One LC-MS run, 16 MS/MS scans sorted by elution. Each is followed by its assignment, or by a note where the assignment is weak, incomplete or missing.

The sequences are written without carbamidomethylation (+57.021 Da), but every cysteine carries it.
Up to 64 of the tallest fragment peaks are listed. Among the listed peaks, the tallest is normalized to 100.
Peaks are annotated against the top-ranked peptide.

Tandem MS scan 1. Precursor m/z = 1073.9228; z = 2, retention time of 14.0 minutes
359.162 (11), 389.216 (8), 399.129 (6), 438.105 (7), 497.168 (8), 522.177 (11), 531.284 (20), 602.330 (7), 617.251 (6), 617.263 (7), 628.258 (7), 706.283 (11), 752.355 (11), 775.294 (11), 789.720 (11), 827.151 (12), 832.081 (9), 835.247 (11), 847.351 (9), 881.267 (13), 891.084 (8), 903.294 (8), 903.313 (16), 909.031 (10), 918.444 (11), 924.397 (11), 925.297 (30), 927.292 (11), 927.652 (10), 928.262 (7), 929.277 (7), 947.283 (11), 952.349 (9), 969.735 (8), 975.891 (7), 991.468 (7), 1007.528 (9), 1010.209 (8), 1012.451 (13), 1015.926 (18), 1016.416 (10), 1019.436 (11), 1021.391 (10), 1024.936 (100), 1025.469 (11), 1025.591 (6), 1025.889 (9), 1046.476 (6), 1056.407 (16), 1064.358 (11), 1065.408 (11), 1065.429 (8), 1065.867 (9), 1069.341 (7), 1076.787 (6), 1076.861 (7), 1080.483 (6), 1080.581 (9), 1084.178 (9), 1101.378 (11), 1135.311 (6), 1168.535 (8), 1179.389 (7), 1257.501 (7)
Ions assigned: 389.22 = y(5) | 531.28 = y(7) | 602.33 = y(8) | 1046.48 = y(12) | 359.16 = b(3) | 617.25 = b(5) | 847.35 = b(7) | 1101.38 = b(9) | 706.28 = y(15)-H2O++ | 1021.39 = y(20)-H2O++ | 1024.94 = parent-H3PO4++ | 1065.41 = parent-NH3++
Top hit: SDREETESS[+79.9663]EGEEAAAGGGAK
P(correct): 50%
Close rivals: SDREETES[+79.9663]SEGEEAAAGGGAK (prob. 35%); SDREET[+79.9663]ESSEGEEAAAGGGAK (prob. 5%)
The peaks do not settle the modification site.
Observed mass: 2145.831 Da

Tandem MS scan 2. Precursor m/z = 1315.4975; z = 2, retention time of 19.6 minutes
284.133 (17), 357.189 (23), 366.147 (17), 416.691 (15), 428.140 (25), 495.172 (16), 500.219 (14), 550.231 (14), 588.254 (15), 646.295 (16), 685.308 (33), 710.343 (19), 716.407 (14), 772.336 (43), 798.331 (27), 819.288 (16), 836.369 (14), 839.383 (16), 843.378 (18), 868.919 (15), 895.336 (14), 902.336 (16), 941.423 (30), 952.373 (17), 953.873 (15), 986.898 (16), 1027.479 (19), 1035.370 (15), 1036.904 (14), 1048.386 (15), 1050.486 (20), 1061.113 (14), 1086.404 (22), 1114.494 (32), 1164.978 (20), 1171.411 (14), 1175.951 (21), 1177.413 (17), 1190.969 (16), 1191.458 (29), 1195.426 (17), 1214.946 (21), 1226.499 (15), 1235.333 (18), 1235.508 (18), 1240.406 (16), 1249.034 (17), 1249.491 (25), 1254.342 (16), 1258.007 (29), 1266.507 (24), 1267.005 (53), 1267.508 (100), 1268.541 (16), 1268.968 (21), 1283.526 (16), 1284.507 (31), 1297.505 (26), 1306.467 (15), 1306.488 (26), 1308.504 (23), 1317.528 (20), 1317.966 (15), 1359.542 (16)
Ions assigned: 588.25 = y(4) | 685.31 = y(5) | 772.34 = y(6) | 843.38 = y(7) | 1027.48 = y(9) | 1114.49 = y(10) | 1035.37 = y(18)++ | 1036.90 = y(19)-H3PO4++ | 1266.51 = parent-H3PO4++ | 1306.49 = parent-H2O++ | 1267.01 = parent-H3PO4++ 13C | 1267.51 = parent-H3PO4++ 13C2
Top hit: VSTGDTSPCGT[+79.9663]EEDSSPASPM[+15.9949]HER
P(correct): 30%
Close rivals: VSTGDTS[+79.9663]PCGTEEDSSPASPM[+15.9949]HER (prob. 25%); VS[+79.9663]TGDTSPCGTEEDSSPASPM[+15.9949]HER (prob. 15%); VSTGDT[+79.9663]SPCGTEEDSSPASPM[+15.9949]HER (prob. 10%); anything else (prob. 20%)
The peaks do not settle the modification site.
Observed mass: 2628.980 Da

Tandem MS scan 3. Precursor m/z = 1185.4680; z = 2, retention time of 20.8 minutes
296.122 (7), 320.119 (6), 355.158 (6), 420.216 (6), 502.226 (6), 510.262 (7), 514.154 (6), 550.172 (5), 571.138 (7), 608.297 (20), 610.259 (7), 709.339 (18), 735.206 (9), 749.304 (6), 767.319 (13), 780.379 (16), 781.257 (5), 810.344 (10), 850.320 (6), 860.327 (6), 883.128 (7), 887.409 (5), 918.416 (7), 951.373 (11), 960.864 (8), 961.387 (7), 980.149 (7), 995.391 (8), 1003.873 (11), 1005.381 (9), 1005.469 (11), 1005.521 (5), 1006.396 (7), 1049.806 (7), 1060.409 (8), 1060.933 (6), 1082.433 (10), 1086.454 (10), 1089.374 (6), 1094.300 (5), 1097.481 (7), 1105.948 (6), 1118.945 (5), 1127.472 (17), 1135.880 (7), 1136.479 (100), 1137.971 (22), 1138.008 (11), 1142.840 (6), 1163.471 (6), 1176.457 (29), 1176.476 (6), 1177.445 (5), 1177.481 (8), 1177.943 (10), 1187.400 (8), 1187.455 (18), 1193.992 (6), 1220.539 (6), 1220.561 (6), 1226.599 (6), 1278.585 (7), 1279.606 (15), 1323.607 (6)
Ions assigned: 420.22 = y(4) | 608.30 = y(6) | 709.34 = y(7) | 780.38 = y(8) | 1220.54 = y(12) | 1003.87 = y(19)++ | 1060.41 = y(20)++ | 767.32 = b(7) | 810.34 = y(16)-H3PO4++ | 850.32 = y(16)-H2O++ | 749.30 = b(7)-H2O | 951.37 = b(9)-H3PO4 | 1136.48 = parent-H3PO4++ | 1176.46 = parent-H2O++
Top hit: YSISSDNS[+79.9663]DTTDSHATSTSASR
P(correct): 55%
Close rivals: YSISSDNSDT[+79.9663]TDSHATSTSASR (prob. 15%); YSISS[+79.9663]DNSDTTDSHATSTSASR (prob. 5%); YSIS[+79.9663]SDNSDTTDSHATSTSASR (prob. 5%); anything else (prob. 20%)
The peaks do not settle the modification site.
Observed mass: 2368.921 Da

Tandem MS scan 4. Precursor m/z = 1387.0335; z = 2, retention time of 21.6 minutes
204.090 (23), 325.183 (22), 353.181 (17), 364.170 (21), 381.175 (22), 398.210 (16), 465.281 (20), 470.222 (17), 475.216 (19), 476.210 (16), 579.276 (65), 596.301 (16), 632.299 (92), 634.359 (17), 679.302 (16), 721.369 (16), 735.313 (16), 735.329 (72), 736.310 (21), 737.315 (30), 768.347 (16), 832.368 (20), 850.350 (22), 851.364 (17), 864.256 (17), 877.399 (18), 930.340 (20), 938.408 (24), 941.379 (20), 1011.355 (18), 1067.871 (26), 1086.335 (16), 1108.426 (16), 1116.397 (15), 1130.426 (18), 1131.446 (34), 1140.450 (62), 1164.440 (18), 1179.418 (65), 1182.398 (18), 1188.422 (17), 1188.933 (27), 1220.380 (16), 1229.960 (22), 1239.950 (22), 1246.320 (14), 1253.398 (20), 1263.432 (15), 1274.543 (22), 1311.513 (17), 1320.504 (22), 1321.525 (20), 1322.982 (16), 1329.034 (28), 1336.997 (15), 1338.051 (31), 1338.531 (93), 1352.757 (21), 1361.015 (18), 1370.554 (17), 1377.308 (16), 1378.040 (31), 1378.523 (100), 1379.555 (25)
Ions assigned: 735.33 = y(7) | 850.35 = y(8) | 1188.42 = y(23)++ | 1322.98 = y(26)++ | 398.21 = b(4) | 596.30 = b(6) | 475.22 = y(4)-NH3 | 1320.50 = y(13)-NH3 | 1179.42 = y(23)-H2O++ | 1229.96 = y(24)-H2O++ | 381.18 = b(4)-NH3 | 579.28 = b(6)-NH3 | 1338.05 = parent-H3PO4++ | 1378.04 = parent-H2O++ | 1378.52 = parent-NH3++ | 470.22 = int PTAAE | 1188.93 = y(23)++ 13C
Top hit: QPATPTAAESS[+79.9663]EGEGEEGDDGGETESR
P(correct): 30%
Close rivals: QPATPTAAES[+79.9663]SEGEGEEGDDGGETESR (prob. 30%); anything else (prob. 40%)
The peaks do not settle the modification site.
Observed mass: 2772.052 Da

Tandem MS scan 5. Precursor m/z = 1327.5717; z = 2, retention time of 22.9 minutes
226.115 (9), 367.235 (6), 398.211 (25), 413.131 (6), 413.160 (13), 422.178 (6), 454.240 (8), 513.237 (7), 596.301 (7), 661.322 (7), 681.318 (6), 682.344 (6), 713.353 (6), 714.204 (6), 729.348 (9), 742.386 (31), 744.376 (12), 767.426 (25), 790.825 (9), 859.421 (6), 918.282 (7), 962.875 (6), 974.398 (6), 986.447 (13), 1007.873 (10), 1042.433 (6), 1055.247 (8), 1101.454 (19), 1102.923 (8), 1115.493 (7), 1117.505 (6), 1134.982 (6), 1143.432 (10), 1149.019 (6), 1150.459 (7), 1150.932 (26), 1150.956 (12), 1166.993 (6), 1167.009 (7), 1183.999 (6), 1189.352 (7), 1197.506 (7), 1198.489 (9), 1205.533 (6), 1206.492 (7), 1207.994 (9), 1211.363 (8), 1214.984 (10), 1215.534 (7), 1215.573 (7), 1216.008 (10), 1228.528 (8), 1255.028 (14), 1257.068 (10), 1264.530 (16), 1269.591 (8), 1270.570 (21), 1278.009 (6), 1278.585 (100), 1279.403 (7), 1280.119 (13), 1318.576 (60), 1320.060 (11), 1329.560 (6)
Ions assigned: 398.21 = y(3) | 513.24 = y(4) | 742.39 = y(6) | 986.45 = y(8) | 1115.49 = y(9) | 1150.46 = y(19)++ | 767.43 = b(7) | 1197.51 = b(20)++ | 1101.45 = y(19)-H3PO4++ | 1205.53 = b(21)-H3PO4++ | 1278.59 = parent-H3PO4++ | 1318.58 = parent-H2O++ | 1150.96 = y(19)++ 13C
Top hit: LLKPGEEPS[+79.9663]EYTDEEDTKDHNK
P(correct): 55%
Close rivals: LLKPGEEPSEYT[+79.9663]DEEDTKDHNK (prob. 30%)
The peaks do not settle the modification site.
Observed mass: 2653.129 Da

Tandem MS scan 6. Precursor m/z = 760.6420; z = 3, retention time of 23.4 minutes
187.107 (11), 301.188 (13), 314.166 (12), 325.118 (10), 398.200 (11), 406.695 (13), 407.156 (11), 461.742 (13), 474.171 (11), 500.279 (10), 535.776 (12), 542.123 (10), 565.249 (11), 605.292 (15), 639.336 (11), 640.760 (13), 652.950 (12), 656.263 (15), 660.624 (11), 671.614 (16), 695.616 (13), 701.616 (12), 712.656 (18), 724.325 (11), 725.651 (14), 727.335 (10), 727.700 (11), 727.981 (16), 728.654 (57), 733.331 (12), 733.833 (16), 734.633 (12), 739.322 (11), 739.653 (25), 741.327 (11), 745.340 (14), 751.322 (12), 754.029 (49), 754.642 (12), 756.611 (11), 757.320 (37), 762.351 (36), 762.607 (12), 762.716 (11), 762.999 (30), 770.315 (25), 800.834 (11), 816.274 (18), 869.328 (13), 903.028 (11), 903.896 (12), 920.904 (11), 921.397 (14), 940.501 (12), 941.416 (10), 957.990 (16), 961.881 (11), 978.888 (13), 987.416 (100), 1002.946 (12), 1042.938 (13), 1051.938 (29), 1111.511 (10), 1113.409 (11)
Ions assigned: 301.19 = y(3) | 565.25 = y(5) | 941.42 = y(9) | 816.27 = b(7) | 1113.41 = b(10) | 187.11 = y(2)-NH3 | 940.50 = y(10)-H3PO4 | 724.33 = y(14)-NH3++ | 727.98 = parent-H3PO4+++ | 754.64 = parent-H2O+++
Top hit: [+42.0106]-M[+15.9949]DHTEGSPAEEPPAHAPS[+79.9663]PGK
P(correct): 60%
Close rivals: SAADHWVKDEGGDSCSGCSVR (prob. 10%); anything else (prob. 30%)
More than one sequence is compatible with the scan.
Observed mass: 2278.904 Da

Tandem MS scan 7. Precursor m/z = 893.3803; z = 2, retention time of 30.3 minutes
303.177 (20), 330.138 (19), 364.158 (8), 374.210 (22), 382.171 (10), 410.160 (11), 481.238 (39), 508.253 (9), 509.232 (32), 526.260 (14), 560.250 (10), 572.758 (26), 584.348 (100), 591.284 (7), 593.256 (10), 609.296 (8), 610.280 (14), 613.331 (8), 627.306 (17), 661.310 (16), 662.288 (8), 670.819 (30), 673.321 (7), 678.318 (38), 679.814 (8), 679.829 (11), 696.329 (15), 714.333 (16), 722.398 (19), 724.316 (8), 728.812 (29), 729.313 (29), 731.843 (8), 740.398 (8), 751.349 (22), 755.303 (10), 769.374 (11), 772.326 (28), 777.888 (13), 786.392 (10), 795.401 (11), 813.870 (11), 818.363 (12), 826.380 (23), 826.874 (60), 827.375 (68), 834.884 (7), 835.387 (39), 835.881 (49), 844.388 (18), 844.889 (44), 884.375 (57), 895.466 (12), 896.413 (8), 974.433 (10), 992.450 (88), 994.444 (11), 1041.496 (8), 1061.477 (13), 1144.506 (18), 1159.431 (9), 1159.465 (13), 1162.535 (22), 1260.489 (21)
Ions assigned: 303.18 = y(2) | 374.21 = y(3) | 584.35 = y(5) | 751.35 = y(6) | 992.45 = y(9) | 1260.49 = y(11) | 728.81 = y(13)++ | 772.33 = y(14)++ | 330.14 = b(3) | 526.26 = b(5) | 627.31 = b(6) | 740.40 = y(7)-H3PO4 | 974.43 = y(9)-H2O | 1061.48 = y(10)-H3PO4 | 679.83 = y(13)-H3PO4++ | 410.16 = b(4)-NH3 | 508.25 = b(5)-H2O | 509.23 = b(5)-NH3 | 609.30 = b(6)-H2O | 610.28 = b(6)-NH3 | 696.33 = b(7)-H3PO4 | 844.39 = parent-H3PO4++ | 884.38 = parent-H2O++ | 729.31 = y(13)++ 13C
Top hit: QNSPVTS[+79.9663]PGSS[+79.9663]PLAQR
P(correct): 95%
Monoisotopic mass: 1784.7496 Da
Observed mass: 1784.746 Da

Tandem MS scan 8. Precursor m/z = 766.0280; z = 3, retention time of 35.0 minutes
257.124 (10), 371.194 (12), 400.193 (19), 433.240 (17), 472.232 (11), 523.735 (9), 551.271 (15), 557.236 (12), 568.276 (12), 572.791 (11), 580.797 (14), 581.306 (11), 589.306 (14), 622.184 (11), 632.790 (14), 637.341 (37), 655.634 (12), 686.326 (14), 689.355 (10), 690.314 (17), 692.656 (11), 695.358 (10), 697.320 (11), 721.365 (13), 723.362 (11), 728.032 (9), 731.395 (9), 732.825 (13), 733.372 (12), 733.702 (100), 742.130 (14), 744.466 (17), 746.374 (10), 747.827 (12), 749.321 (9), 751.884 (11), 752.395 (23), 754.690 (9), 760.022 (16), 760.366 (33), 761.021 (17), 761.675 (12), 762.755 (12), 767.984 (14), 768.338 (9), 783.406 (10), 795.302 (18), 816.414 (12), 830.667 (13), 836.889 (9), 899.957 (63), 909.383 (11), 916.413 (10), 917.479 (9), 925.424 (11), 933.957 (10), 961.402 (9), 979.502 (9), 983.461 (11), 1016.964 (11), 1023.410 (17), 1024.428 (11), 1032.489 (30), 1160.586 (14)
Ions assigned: 433.24 = y(4) | 689.36 = y(6) | 917.48 = y(8) | 1032.49 = y(9) | 1160.59 = y(10) | 580.80 = y(10)++ | 637.34 = y(11)++ | 899.96 = y(16)++ | 983.46 = y(17)++ | 795.30 = b(7) | 1023.41 = b(9) | 632.79 = b(11)++ | 690.31 = b(12)++ | 747.83 = b(13)++ | 400.19 = b(4)-H3PO4 | 568.28 = b(6)-H3PO4 | 697.32 = b(7)-H3PO4 | 925.42 = b(9)-H3PO4 | 933.96 = b(17)-H3PO4++ | 733.37 = parent-H3PO4+++ | 760.02 = parent-H2O+++ | 257.12 = int QQ
Top hit: RSSS[+79.9663]PAELDLKDDLQQTQGK
P(correct): 90%
Close rivals: RS[+79.9663]SSPAELDLKDDLQQTQGK (prob. 5%)
The peaks do not settle the modification site.
Monoisotopic mass: 2295.0744 Da
Observed mass: 2295.062 Da

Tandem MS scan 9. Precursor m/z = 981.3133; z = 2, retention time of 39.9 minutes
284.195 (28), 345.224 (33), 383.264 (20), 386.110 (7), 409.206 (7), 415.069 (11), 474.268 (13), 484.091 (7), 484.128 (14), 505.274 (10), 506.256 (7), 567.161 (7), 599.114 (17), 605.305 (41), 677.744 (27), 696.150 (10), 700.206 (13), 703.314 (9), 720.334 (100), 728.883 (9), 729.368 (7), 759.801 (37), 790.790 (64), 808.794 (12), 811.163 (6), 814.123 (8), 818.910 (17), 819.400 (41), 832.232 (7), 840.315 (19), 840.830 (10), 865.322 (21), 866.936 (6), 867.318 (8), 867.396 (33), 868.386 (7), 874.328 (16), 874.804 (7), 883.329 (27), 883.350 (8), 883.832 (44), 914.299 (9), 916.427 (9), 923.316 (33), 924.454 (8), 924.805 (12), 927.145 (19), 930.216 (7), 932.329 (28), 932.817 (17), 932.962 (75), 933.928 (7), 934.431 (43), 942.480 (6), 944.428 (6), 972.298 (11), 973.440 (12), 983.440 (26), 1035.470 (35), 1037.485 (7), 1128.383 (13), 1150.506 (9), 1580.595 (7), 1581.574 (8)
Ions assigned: 345.22 = y(3) | 474.27 = y(4) | 605.31 = y(5) | 720.33 = y(6) | 819.40 = y(7) | 934.43 = y(8) | 1035.47 = y(9) | 1150.51 = y(10) | 415.07 = b(3) | 927.15 = b(7) | 703.31 = y(6)-NH3 | 916.43 = y(8)-H2O | 808.79 = y(14)-H3PO4++ | 484.09 = b(4)-H3PO4 | 599.11 = b(5)-H3PO4 | 930.22 = b(8)-H3PO4 | 932.33 = parent-H3PO4++ | 972.30 = parent-H2O++
Top hit: CSS[+79.9663]S[+79.9663]DDDTDVDMEGLR
P(correct): 70%
Close rivals: CS[+79.9663]SS[+79.9663]DDDTDVDMEGLR (prob. 25%)
The peaks do not settle the modification site.
Observed mass: 1960.612 Da

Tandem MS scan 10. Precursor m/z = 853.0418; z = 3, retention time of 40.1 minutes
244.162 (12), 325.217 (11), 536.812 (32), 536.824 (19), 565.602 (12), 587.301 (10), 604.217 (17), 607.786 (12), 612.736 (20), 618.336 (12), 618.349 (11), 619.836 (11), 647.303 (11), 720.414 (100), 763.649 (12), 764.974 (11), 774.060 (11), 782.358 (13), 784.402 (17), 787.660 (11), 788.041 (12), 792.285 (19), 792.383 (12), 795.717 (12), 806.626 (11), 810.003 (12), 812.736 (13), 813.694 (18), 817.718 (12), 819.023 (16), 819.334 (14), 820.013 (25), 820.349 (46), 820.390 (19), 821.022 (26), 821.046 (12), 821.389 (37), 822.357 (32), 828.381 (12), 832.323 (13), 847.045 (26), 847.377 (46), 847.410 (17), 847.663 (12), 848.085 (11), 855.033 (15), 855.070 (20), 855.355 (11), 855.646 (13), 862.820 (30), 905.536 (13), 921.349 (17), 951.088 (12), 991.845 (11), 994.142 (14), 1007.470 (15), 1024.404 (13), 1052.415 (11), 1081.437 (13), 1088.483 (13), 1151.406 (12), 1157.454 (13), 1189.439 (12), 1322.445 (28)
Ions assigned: 720.41 = y(6) | 536.81 = y(10)++ | 618.35 = y(11)++ | 1322.45 = b(11) | 820.39 = parent-H3PO4+++ | 847.05 = parent-H2O+++ | 847.38 = parent-NH3+++
Top hit: VPSYDS[+79.9663]FDSEDYPAALPNHKPK
P(correct): 15%
Close rivals: VPSYDSFDS[+79.9663]EDYPAALPNHKPK (prob. 15%); VPSY[+79.9663]DSFDSEDYPAALPNHKPK (prob. 15%); VPS[+79.9663]YDSFDSEDYPAALPNHKPK (prob. 15%); anything else (prob. 40%)
The peaks do not settle the modification site.
Observed mass: 2556.104 Da

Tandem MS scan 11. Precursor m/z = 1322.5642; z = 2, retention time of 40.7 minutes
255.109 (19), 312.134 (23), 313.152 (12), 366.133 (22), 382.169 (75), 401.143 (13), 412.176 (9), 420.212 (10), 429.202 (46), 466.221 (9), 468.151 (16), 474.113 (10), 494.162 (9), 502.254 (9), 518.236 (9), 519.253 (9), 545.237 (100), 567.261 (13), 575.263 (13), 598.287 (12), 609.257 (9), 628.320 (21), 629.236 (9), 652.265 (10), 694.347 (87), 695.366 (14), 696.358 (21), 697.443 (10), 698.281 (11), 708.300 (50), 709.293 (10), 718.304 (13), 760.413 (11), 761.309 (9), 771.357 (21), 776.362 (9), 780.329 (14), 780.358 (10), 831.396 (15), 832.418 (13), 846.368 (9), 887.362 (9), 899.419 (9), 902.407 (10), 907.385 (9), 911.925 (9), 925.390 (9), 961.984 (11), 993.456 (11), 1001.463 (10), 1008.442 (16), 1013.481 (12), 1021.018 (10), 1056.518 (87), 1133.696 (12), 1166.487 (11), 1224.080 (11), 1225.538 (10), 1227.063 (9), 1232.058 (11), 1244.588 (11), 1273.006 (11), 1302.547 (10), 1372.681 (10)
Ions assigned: 429.20 = y(4) | 694.35 = y(7) | 831.40 = y(8) | 1056.52 = y(10) | 1244.59 = y(12) | 382.17 = b(4) | 545.24 = b(5) | 708.30 = b(6) | 907.39 = b(8) | 1008.44 = b(9) | 412.18 = y(4)-NH3 | 1001.46 = y(19)-H3PO4++ | 761.31 = b(7)-H2O | 1302.55 = b(12)-H3PO4 | 494.16 = int QTS[+79.9663]P | 628.32 = int PQHPPA
Top hit: [-17.0265]-QQAAYYAQTS[+79.9663]PQGMPQHPPAPQGQ
P(correct): 90%
Monoisotopic mass: 2643.1214 Da
Observed mass: 2643.114 Da

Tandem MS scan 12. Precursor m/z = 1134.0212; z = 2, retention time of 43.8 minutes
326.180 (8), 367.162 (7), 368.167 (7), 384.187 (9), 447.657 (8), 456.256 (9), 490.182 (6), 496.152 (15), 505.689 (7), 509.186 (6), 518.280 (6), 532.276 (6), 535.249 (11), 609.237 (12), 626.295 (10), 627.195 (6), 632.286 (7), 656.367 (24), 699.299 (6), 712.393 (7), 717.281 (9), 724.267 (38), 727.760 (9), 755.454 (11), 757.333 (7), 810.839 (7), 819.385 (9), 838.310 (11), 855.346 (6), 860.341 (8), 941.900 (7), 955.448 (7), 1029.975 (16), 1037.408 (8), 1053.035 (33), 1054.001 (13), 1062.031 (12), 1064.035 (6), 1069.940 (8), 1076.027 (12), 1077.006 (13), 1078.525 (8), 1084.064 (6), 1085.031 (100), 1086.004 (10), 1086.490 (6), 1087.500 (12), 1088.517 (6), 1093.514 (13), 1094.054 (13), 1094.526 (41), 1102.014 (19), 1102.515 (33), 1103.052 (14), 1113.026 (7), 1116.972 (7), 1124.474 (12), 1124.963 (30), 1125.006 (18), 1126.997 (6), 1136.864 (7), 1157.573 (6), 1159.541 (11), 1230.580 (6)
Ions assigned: 456.26 = y(4) | 656.37 = y(6) | 496.15 = b(4) | 609.24 = b(5) | 724.27 = b(6) | 838.31 = b(7) | 626.30 = b(6)-H3PO4 | 1085.03 = parent-H3PO4++ | 1102.01 = parent-CH4SO++ | 1125.01 = parent-H2O++ | 1102.52 = parent-CH4SO++ 13C
Top hit: RGS[+79.9663]DIDNPTLTVM[+15.9949]DISPPSR
P(correct): 90%
Monoisotopic mass: 2266.0301 Da
Observed mass: 2266.028 Da

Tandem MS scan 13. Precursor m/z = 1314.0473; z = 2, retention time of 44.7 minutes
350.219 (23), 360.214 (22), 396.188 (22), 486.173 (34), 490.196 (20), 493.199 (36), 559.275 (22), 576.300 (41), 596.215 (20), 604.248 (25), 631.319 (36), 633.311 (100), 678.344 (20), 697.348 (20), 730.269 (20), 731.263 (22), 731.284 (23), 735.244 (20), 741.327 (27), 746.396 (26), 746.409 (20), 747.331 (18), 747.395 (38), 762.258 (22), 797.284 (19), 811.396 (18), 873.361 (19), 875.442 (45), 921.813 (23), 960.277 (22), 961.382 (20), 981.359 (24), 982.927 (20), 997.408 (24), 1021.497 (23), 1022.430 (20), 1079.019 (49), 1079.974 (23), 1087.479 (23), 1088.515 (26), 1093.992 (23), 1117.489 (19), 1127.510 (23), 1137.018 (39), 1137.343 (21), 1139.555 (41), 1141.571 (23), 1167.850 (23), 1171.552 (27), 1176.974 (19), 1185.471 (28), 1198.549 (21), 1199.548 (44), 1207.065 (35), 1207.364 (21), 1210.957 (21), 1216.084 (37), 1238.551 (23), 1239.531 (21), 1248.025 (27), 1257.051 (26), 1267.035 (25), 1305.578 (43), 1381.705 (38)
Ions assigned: 576.30 = y(5) | 633.31 = y(6) | 746.41 = y(7) | 875.44 = y(8) | 1139.56 = y(10) | 559.28 = y(5)-NH3 | 1021.50 = y(9)-NH3 | 1176.97 = y(21)-NH3++
Top hit: QEPSS[+79.9663]QGSQS[+79.9663]ALQTYELGSENVK
P(correct): 15%
Close rivals: QEPS[+79.9663]SQGSQS[+79.9663]ALQTYELGSENVK (prob. 15%); QEPSSQGS[+79.9663]QS[+79.9663]ALQTYELGSENVK (prob. 10%); QEPSS[+79.9663]QGS[+79.9663]QSALQTYELGSENVK (prob. 5%); anything else (prob. 55%)
The peaks do not settle the modification site.
Observed mass: 2626.080 Da

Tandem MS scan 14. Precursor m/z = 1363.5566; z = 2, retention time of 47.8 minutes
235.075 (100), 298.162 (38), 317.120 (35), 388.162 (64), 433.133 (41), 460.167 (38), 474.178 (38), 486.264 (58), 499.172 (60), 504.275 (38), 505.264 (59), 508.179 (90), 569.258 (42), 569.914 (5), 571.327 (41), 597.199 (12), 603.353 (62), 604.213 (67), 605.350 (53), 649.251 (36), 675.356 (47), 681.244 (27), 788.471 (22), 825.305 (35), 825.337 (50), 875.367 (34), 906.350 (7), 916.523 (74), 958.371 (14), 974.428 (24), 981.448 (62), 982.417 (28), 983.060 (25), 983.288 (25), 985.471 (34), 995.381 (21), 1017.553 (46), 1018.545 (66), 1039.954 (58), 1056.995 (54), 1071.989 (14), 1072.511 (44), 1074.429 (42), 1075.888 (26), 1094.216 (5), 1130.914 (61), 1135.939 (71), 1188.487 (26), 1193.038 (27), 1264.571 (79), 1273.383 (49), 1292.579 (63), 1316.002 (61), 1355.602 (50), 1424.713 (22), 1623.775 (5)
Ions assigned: 504.28 = y(5) | 603.35 = y(6) | 916.52 = y(9) | 1017.55 = y(10) | 235.08 = b(2) | 649.25 = b(6) | 906.35 = b(8) | 486.26 = y(5)-H2O | 982.42 = y(18)-NH3++ | 433.13 = b(4)-H2O
Top hit: M[+15.9949]SESPTPCSGSS[+79.9663]FEETEALVNTAAK
P(correct): 30%
Close rivals: M[+15.9949]SESPTPCSGS[+79.9663]SFEETEALVNTAAK (prob. 25%); M[+15.9949]SESPTPCS[+79.9663]GSSFEETEALVNTAAK (prob. 15%); M[+15.9949]SES[+79.9663]PTPCSGSSFEETEALVNTAAK (prob. 10%); anything else (prob. 20%)
The peaks do not settle the modification site.
Observed mass: 2725.099 Da

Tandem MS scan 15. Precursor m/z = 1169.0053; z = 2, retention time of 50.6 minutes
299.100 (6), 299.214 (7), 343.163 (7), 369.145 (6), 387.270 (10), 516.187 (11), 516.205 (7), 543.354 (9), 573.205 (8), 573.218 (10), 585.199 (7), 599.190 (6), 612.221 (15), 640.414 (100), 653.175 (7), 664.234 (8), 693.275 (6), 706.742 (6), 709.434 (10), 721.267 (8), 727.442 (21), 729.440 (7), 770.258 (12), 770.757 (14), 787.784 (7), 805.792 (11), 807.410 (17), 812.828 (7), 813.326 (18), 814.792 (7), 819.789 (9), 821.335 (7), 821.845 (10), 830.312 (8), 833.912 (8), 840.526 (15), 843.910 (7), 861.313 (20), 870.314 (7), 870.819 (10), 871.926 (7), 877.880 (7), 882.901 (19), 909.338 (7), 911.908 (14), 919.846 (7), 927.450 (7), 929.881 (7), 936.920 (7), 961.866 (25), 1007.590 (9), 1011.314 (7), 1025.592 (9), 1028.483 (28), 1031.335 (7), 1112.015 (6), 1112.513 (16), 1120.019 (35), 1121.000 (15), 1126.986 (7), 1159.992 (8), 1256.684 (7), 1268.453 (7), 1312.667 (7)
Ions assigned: 387.27 = y(3) | 543.35 = y(5) | 640.41 = y(6) | 727.44 = y(7) | 840.53 = y(8) | 1025.59 = y(10) | 1312.67 = y(13) | 882.90 = y(17)++ | 516.19 = b(5) | 573.22 = b(6) | 709.43 = y(7)-H2O | 1007.59 = y(10)-H2O | 833.91 = y(17)-H3PO4++ | 369.15 = b(4)-H2O | 1120.02 = parent-H3PO4++ | 1159.99 = parent-H2O++
Top hit: SPSDEGPGS[+79.9663]MGDDGQLSPGVLVR
P(correct): 85%
Close rivals: anything else (prob. 15%)
Monoisotopic mass: 2335.9992 Da
Observed mass: 2335.996 Da

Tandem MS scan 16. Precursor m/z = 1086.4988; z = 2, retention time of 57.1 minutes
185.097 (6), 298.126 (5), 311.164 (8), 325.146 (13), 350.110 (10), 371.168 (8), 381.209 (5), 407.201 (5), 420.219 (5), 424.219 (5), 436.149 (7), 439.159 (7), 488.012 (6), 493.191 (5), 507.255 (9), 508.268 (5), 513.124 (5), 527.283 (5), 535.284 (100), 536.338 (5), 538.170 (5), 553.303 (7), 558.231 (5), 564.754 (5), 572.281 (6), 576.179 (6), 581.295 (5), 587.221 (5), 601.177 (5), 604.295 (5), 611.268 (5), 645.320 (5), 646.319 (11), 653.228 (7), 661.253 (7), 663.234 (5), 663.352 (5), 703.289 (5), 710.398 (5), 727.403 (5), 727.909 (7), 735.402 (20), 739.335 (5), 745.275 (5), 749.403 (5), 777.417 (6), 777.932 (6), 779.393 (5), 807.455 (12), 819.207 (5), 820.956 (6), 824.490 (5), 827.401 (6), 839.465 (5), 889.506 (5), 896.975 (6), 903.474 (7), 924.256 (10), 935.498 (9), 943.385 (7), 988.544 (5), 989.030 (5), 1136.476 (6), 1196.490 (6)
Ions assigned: 381.21 = y(3) | 535.28 = y(5) | 663.35 = y(6) | 889.51 = y(8) | 735.40 = y(14)++ | 420.22 = y(4)-H2O | 645.32 = y(6)-H2O | 646.32 = y(6)-NH3 | 325.15 = b(4)-H3PO4 | 424.22 = b(5)-H3PO4 | 943.39 = b(10)-H3PO4
Top hit: [+42.0106]-AAAS[+79.9663]VT[+79.9663]PPGSLELLQPGFSK
P(correct): 90%
Monoisotopic mass: 2170.9953 Da
Observed mass: 2170.983 Da

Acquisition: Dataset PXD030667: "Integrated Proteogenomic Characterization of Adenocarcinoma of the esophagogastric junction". Taxonomy: Homo sapiens. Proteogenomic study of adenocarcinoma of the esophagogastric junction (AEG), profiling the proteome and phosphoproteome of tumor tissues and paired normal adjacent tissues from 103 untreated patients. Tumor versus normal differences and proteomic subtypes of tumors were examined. Digest: trypsin. Tandem mass spectra were obtained on autoflex.